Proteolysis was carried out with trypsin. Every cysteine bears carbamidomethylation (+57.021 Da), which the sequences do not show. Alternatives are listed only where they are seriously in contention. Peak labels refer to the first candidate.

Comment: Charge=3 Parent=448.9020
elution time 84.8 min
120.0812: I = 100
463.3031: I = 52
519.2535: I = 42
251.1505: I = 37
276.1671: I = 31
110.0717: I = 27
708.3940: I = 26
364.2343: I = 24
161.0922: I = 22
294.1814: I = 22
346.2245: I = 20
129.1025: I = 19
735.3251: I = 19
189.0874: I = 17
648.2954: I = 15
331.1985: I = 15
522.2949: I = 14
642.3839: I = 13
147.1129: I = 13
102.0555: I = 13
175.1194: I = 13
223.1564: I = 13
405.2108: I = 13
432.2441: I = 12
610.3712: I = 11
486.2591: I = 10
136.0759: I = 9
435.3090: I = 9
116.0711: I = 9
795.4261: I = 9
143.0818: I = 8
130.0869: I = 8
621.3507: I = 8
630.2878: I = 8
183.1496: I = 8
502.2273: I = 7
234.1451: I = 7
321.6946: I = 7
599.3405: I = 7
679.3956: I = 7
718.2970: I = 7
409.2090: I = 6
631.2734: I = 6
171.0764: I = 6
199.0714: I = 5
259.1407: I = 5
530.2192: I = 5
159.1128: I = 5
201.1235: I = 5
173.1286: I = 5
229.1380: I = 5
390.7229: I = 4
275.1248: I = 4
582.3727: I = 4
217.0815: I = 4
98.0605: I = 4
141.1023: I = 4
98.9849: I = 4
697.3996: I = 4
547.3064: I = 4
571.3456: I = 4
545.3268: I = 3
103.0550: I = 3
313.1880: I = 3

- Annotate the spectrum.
  y1 +R = 175.1194 | y2 +T = 276.1671 | y3 +E = 405.2108 | y4 +N = 519.2535 | y5 +E = 648.2954 | y6 +S = 735.3251 | b2 +HL = 251.1505 | b3 +L = 364.2343 | b4 +V = 463.3031 | b5 +F = 610.3712 | b6 +S = 697.3996 | y2-NH3 = 259.1407 | y4-NH3 = 502.2273 | y5-H2O = 630.2878 | y5-NH3 = 631.2734 | y6-NH3 = 718.2970 | b3-H2O = 346.2245 | b6-H2O = 679.3956 | a2 = 223.1564 | a4 = 435.3090 | a5 = 582.3727 | int SE-H2O = 199.0714 | int SE = 217.0815 | Imm-E = 102.0555 | Imm-H = 110.0717 | Imm-F = 120.0812

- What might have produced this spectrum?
  1. HLLVFSENETR (confidence 0.99)
Probably co-isolated: TSSVLDFK, charge 2, m/z 448.74; its peaks: y1 = 147.1129 | b2 = 189.0874 | y2 = 294.1814 | y3 = 409.2090 | y4 = 522.2949 | y6 = 708.3940 | y7 = 795.4261